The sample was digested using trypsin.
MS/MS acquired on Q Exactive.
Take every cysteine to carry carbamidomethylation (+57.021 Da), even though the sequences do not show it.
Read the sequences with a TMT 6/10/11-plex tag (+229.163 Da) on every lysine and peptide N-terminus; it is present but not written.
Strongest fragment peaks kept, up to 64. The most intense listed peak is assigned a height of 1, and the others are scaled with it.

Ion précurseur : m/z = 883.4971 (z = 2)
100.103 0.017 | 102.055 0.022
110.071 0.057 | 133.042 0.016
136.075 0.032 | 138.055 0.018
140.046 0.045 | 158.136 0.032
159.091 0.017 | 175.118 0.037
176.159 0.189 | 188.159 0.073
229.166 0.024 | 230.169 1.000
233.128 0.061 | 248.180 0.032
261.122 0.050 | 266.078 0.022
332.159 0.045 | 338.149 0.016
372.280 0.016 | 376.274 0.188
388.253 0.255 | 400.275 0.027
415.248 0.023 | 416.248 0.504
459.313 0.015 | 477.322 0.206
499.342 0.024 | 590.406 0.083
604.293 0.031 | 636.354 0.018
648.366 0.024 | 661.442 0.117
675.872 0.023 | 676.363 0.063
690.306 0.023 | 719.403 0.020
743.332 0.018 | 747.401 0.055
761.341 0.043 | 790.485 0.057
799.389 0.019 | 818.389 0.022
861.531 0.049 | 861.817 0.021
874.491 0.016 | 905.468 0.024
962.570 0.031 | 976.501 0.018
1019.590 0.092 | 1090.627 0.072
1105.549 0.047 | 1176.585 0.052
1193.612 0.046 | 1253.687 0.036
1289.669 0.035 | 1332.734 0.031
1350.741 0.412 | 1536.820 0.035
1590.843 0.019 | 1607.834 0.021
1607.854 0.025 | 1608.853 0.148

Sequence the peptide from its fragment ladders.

The neutral mass of the precursor (m/z 883.4971, 2+) is 1764.980 Da.

y ladder, starting at 19.018 for water plus a proton, read from the C-terminus:
y1 376.274: +357.256 = K(+229.16)
y2 477.322: +101.048 = T
y3 590.406: +113.084 = L/I
y4 661.442: +71.036 = A
y5 790.485: +129.043 = E
y7 962.570: +172.085 = possibly A + T (order not shown)
y8 1019.590: +57.020 = G
y9 1090.627: +71.037 = A
y10 1253.687: +163.060 = Y
y11 1350.741: +97.054 = P
Step from the final y ion to the whole peptide (MH+): 415.25 = W with the terminal +229.16

b-ion ladder, read starting at the N-terminus, from a single proton (1.007):
b1 416.248: +415.241 = W with the terminal +229.16
b3 676.363: +260.115 = possibly L/I + M(+15.99), or P + Y (order not shown)
b4 747.401: +71.038 = A
b6 905.468: +158.067 = possibly A + S, or G + T (order not shown)
b7 976.501: +71.033 = A
b8 1105.549: +129.048 = E
b9 1176.585: +71.036 = A
b10 1289.669: +113.084 = L/I
MH+ less water exceeds the last b ion by 458.31, corresponding to possibly K(+229.16) + T (order not shown)

Between the cleavages of b 905.468 and y 962.570, by the precursor mass: 101.04 = T

Record: peptide WPYAGTAEAITK, matched; mass 1764.982 Da, calculated. The mass differences alone cannot distinguish L from I.

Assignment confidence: confident
Peaks accounted for: 230.169 -> intact tag | 416.248 -> b1 | 1350.741 -> y11 | 388.253 -> a1 | 477.322 -> y2 | 376.274 -> y1 | 661.442 -> y4 | 1019.590 -> y8 | 590.406 -> y3 | 1090.627 -> y9 | 676.363 -> b3 | 233.128 -> PY-CO internal | 790.485 -> y5 | 747.401 -> b4 | 1176.585 -> b9 | 261.122 -> PY internal | 1105.549 -> b8 | 332.159 -> PYA internal | 1253.687 -> y10 | 1289.669 -> b10 | 136.075 -> imm Y | 962.570 -> y7 | 1332.734 -> y11-H2O | 905.468 -> b6 | 648.366 -> a3 | 675.872 -> y11²⁺ | 102.055 -> imm E | 719.403 -> a4 | 976.501 -> b7 | 159.091 -> imm W | 874.491 -> p-H2O²⁺ | 459.313 -> y2-H2O